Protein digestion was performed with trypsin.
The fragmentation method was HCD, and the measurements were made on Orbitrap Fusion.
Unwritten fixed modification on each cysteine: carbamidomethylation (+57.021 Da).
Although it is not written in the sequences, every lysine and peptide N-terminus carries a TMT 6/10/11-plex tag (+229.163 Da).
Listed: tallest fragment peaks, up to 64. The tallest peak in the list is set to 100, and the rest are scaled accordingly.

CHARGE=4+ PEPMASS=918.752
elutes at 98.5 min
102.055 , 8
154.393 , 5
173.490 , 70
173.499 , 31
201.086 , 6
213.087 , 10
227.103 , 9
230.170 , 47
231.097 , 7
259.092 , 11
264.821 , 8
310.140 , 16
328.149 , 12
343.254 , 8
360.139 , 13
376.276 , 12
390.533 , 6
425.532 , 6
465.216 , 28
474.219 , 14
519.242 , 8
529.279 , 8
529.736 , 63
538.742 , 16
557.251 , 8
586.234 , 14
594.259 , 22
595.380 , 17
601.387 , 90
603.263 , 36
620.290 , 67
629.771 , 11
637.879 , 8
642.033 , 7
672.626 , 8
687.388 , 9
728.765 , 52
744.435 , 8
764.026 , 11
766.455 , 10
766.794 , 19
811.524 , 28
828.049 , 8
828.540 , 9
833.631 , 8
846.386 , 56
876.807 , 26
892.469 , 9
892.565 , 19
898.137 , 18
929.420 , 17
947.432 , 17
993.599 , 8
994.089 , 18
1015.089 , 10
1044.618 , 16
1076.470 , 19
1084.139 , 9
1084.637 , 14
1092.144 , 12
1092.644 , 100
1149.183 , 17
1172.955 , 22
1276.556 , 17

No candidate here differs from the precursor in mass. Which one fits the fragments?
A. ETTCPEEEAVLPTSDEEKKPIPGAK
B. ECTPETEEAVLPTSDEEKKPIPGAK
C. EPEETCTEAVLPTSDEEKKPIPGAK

Choice B (ECTPETEEAVLPTSDEEKKPIPGAK). Matches among the b and y ions: 14 for A, 17 for B and 13 for C.

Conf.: firm, 99%
Peak identities: 102.055 -> imm(E) | 201.086 -> internal-EA | 213.087 -> internal-ET-H2O | 227.103 -> internal-PE | 230.170 -> tag ion | 231.097 -> internal-ET | 259.092 -> internal-EE | 310.140 -> internal-TPE-H2O | 328.149 -> internal-TPE | 360.139 -> internal-ETE | 376.276 -> y1 | 519.242 -> b2 | 586.234 -> internal-PETEE | 595.380 -> y10+++ | 601.387 -> y4 | 620.290 -> b3 | 728.765 -> y14+++ | 766.455 -> y15+++ | 766.794 -> y15+++ isotope | 811.524 -> y6 | 828.049 -> y9++ | 846.386 -> b5 | 892.565 -> y10++ | 929.420 -> b6-H2O | 947.432 -> b6 | 993.599 -> y12++ | 1076.470 -> b7 | 1084.139 -> y14-NH3++ | 1084.637 -> y14-NH3++ isotope | 1092.644 -> y14++ | 1149.183 -> y15++ | 1276.556 -> b9